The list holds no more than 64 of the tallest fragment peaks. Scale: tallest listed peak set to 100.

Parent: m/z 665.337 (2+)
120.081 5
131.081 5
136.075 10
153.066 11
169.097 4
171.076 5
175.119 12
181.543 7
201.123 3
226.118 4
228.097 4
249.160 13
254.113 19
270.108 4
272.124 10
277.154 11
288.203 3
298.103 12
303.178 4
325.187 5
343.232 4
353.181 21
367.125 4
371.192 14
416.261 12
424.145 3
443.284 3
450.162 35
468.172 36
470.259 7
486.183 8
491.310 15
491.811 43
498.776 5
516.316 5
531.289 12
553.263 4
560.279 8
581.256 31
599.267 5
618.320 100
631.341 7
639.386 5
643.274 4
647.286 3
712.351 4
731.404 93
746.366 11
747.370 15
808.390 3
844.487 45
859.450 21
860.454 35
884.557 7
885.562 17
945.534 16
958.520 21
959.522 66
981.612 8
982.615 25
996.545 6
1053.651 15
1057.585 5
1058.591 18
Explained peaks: 175.119 [y1] | 303.178 [y2] | 416.261 [y3] | 531.289 [y4] | 618.320 [y5] | 731.404 [y6] | 844.487 [y7] | 945.534 [y8] | 298.103 [b3] | 486.183 [b5] | 599.267 [b6] | 712.351 [b7] | 367.125 [b4-H2O] | 468.172 [b5-H2O] | 581.256 [b6-H2O] | 270.108 [a3] | 201.123 [internal IS]
Candidates, best first:
- [-17.0265]-QDASTLISDLQR - 99%
Modified residues: cyclisation to pyroglutamate on the N-terminus
Share of listed intensity explained: 41%
Source protein: E3 ubiquitin-protein ligase TRIM22 (TRIM22, Q8IYM9)
Residues: 228-239
Protein's organism: Homo sapiens
Residues the ladder does not order: Q1-A3

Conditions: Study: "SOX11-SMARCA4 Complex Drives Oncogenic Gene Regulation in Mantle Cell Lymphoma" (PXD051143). Source organism: Homo sapiens. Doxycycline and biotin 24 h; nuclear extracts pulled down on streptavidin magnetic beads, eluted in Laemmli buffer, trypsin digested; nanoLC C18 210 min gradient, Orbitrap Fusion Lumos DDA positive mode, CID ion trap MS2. Proteins were digested with trypsin. These are HCD spectra acquired on Orbitrap Fusion Lumos.